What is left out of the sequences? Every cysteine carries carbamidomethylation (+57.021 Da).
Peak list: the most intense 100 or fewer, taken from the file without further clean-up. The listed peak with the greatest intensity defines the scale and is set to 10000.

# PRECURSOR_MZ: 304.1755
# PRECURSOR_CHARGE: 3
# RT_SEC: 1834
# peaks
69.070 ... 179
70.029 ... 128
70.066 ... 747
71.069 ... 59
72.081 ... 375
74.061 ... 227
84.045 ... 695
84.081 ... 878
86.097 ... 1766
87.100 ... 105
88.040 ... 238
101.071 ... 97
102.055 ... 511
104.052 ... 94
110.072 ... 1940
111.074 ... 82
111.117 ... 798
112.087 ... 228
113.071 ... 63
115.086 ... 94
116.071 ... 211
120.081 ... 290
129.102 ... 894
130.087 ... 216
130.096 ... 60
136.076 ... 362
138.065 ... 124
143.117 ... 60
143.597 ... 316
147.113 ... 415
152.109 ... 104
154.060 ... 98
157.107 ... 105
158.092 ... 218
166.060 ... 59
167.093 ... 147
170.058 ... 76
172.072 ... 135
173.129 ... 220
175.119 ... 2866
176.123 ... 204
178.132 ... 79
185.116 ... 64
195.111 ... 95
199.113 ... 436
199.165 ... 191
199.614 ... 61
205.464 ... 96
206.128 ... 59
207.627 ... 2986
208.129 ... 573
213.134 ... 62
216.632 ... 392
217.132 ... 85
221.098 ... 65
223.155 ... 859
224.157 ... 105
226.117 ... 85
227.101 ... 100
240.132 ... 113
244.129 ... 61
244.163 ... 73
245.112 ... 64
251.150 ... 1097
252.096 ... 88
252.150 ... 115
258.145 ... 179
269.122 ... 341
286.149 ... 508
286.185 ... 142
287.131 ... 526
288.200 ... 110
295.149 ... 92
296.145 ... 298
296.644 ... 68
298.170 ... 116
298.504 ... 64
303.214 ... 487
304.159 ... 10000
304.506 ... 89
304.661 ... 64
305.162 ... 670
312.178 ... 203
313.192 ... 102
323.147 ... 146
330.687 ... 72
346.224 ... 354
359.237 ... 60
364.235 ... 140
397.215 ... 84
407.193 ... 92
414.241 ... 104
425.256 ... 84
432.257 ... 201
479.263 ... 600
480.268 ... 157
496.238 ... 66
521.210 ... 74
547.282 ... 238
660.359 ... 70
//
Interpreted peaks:
mz,ion
175.119,y1
152.109,y2++
432.257,y3
216.632,y3++
547.282,y4
660.359,y5
330.687,y5++
251.150,b2
364.235,b3
479.263,b4
240.132,b4++
157.107,y1-H2O
158.092,y1-NH3
286.185,y2-NH3
143.597,y2-NH3++
414.241,y3-H2O
207.627,y3-H2O++
346.224,b3-H2O
223.155,a2
298.170,prec-H2O+++
258.145,internal EK
84.045,Imm-E-H2O
84.081,Imm-K-NH3
86.097,Imm-L/I
88.040,Imm-D
102.055,Imm-E
110.072,Imm-H
112.087,Imm-R-NH3
87.100,Imm-L/I 13C
111.074,Imm-H 13C
176.123,y1 13C
208.129,y3-H2O++ 13C
217.132,y3++ 13C
224.157,a2 13C
298.504,prec-H2O+++ 13C
480.268,b4 13C
Ranked matches:
1. HLLDEKR | 98%
Modifications: none; Formula: C39H67N13O12; Mass error: +1.6 ppm; Intensity explained: 46%; Cleavages seen: 5 of 6; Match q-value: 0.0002; From protein: Nuclear cap-binding protein subunit 3 (NCBP3, Q53F19); Species: Homo sapiens; Order not shown by the fragments: H1-L2

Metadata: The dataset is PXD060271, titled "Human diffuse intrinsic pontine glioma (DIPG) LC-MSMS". Taxon: Homo sapiens. The protease here was trypsin. The peptide ions were fragmented by HCD; the mass spectrometer was Q Exactive HF.